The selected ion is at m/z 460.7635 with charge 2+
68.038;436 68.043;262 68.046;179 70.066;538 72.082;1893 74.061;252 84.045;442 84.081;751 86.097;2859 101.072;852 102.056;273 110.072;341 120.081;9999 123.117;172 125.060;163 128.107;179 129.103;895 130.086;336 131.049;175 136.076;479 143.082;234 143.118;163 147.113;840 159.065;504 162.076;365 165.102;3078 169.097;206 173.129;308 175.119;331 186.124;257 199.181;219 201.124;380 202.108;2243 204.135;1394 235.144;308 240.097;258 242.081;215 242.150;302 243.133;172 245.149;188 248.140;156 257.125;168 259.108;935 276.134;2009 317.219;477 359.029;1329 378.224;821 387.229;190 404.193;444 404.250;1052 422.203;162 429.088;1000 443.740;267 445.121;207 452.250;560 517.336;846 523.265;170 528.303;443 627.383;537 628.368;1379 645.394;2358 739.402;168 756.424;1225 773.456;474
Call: FQQLSLGK
P(correct): 99%
Modified residues: none
Elemental formula: C42H69N11O12
Monoisotopic mass: 919.5127 Da
Cleavages seen: 7 of 7
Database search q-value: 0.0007
Protein match: Peptidase (WBGene00096502, A0A2A6B4N1)
Position in protein: 331-338
Neutral mass: 919.512 Da
Residues whose order the peaks leave open: none
Peak labels: 120.081 (Imm-F) | 86.097 (Imm-L/I) | 645.394 (y6) | 276.134 (b2) | 204.135 (y2) | 628.368 (y6-17) | 756.424 (y7-17) | 404.250 (y4) | 259.108 (b2-17) | 129.103 (y1-18) | 101.072 (Imm-Q) | 517.336 (y5) | 147.113 (y1) | 378.224 (y7-18^2) | 84.081 (Imm-K-17) | 452.250 (precursor-17^2) | 627.383 (y6-18) | 317.219 (y3) | 773.456 (y7) | 404.193 (b3) | 84.045 (Imm-Q-17) | 201.124 (internal LS) | 130.086 (y1-17) | 173.129 (internal LS-28) | 242.150 (internal QL) | 186.124 (y2-18) | 387.229 (y7^2) | 257.125 (internal QQ) | 248.140 (a2)

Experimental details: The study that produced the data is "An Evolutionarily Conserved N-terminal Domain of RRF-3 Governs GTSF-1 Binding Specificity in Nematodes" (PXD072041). Species in the dataset: Caenorhabditis briggsae and Pristionchus pacificus. Sample details: material: whole animals (gravid adults); genotype: wild type; treatment: IgG control (rabbit IgG); time: adult; extract: immunoprecipitation. Protease: trypsin. Fragmentation was carried out by HCD, with Q Exactive Plus as the instrument.